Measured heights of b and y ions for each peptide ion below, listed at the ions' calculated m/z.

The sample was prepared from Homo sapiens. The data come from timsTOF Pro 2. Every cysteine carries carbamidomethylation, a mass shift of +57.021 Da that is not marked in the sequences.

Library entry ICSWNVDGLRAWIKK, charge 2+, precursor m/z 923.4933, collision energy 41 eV
274.1220	659	b2
275.2078	792	y2
388.2918	654	y3
547.2333	691	b4
574.3712	452	y4
875.3716	999	b7
971.6149	490	y8
1185.7102	434	y10
1571.7787	509	b13

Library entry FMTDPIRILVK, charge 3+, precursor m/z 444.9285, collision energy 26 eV
246.1812	271	y2
359.2653	198	y3
419.7973	717	y7++
472.3493	158	y4
477.3108	248	y8++
527.8346	395	y9++
592.2436	20	b5
593.3549	291	y10++
628.4504	174	y5
741.5345	140	y6
838.5873	999	y7
953.6143	343	y8
1054.6619	223	y9

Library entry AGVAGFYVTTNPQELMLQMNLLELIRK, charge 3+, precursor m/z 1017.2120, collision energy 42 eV
356.1928	999	b5
503.2613	404	b6
529.3820	723	y4
666.3246	631	b7
765.3930	574	b8
985.0523	687	y16++
1042.0737	446	y17++
1143.1215	666	y19++
1178.5841	999	b12
1274.1873	617	y21++
1306.6426	581	b13
1347.7216	503	y22++
1376.2323	446	y23++